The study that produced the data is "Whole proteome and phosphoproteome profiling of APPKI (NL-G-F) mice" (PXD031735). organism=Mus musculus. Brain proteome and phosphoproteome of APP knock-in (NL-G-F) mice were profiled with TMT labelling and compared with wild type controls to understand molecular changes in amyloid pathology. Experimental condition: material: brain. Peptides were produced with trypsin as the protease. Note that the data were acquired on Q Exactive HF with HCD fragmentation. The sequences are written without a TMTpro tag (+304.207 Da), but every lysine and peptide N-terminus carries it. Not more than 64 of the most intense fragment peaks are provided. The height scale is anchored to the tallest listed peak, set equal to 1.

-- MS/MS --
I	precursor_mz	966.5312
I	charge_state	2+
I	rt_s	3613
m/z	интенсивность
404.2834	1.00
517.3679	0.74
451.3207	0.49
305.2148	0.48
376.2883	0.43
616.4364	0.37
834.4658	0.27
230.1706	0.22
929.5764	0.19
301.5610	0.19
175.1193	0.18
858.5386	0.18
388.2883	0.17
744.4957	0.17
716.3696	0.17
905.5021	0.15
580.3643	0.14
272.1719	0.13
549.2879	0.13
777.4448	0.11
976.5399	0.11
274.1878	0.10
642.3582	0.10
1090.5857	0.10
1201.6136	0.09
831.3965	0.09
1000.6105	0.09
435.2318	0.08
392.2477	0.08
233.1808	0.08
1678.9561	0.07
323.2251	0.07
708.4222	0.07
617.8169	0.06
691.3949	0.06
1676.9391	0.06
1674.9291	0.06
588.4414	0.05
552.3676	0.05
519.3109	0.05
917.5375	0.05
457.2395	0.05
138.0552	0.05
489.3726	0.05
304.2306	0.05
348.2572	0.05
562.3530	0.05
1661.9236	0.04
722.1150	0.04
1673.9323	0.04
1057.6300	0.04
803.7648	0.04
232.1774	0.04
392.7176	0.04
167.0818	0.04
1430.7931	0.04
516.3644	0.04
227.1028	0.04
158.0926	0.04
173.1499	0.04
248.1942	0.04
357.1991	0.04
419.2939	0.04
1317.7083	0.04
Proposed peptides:
1. VLVQNAAGS(+79.97)QEK, high
PTMs: phosphorylation on S9
Calculated monoisotopic mass: 1931.0374 Da
Precursor mass error: +5.4 ppm
Matched intensity: 65%
Cleavages seen: 11 of 11
Protein: Talin-1 (Tln1, P26039)
Precursor neutral mass: 1931.048 Da
Order not shown by the fragments: none
Ions assigned:
451.3207 → y1
580.3643 → y2
708.4222 → y3
404.2834 → b1
517.3679 → b2
616.4364 → b3
744.4957 → b4
858.5386 → b5
929.5764 → b6
1000.6105 → b7
1057.6300 → b8
562.3530 → y2-H2O
691.3949 → y3-NH3
777.4448 → y4-H3PO4
834.4658 → y5-H3PO4
905.5021 → y6-H3PO4
976.5399 → y7-H3PO4
1090.5857 → y8-H3PO4
1317.7083 → y10-H3PO4
1430.7931 → y11-H3PO4
376.2883 → a1
489.3726 → a2
588.4414 → a3
917.5375 → p-H3PO4²⁺
305.2148 → tag ion